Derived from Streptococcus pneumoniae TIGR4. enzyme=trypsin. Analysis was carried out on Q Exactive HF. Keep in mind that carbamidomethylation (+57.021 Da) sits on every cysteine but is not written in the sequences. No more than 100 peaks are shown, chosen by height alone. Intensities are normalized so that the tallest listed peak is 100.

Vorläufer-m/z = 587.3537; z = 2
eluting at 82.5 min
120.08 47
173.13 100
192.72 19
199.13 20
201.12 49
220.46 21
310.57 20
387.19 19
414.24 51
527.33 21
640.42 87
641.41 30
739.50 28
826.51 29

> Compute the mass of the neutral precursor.
From (m/z − 1.00728) × 2 we get 1172.693 Da.

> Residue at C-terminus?
It is arginine (R).

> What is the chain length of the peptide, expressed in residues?
It contains 11 residues.

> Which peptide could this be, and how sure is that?
SIFSVILPAAR (0.99)

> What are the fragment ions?
immonium F 120.08, a2 173.13, b2 201.12, y4 414.24, y5 527.33, y6 640.42, y7 739.50, y8 826.51

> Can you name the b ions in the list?
b2.

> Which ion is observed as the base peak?
mz=173.13; ion=a2; description=the first 2 residues (SI), charge 1+, minus CO

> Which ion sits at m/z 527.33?
The signal at m/z 527.33 is annotated y5: the last 5 residues (LPAAR), charge 1+.

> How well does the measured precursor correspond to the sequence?
The expected m/z is 587.3531, making the error +0.9 ppm.